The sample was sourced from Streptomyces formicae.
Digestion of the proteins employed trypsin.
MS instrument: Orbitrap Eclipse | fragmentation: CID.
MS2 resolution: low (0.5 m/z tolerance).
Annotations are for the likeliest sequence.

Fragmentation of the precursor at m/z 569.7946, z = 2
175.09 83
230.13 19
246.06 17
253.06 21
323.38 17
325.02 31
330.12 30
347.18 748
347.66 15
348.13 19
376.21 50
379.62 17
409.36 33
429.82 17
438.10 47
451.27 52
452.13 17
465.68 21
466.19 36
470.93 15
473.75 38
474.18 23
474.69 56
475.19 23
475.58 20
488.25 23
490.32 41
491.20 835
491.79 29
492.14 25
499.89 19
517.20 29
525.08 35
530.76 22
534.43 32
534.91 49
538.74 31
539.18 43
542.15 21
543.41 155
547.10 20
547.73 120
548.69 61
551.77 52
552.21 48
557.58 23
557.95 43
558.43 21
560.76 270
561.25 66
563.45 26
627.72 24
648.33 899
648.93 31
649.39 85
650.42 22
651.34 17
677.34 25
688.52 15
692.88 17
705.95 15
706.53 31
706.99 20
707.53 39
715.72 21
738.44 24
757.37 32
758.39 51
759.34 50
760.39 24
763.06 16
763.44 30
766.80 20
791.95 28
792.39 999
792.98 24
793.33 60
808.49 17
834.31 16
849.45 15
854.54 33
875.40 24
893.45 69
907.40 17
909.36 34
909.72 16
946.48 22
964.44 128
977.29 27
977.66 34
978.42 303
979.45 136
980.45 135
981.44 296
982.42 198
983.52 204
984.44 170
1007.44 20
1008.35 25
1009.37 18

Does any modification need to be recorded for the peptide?
Yes. Reportable: a TMTpro tag on the N-terminus.

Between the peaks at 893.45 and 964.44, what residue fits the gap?
Spacing 70.99 -> alanine (A), residue mass 71.04.

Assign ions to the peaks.
- y1, 175.09
- y3, 347.18
- y5, 648.33
- b1, 376.21
- b2, 491.20
- b3, 677.34
- b4, 792.39
- b5, 893.45
- b6, 964.44
- y3-NH3, 330.12
- b5-H2O, 875.40
- b6-H2O, 946.48
- precursor-H2O²⁺, 560.76

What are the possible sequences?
{"[+304.2071]-ADWDTAR": "99%"}

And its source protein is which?
Uncharacterized protein (KY5_1761c, A0A291Q4Z7), residues 124 to 130.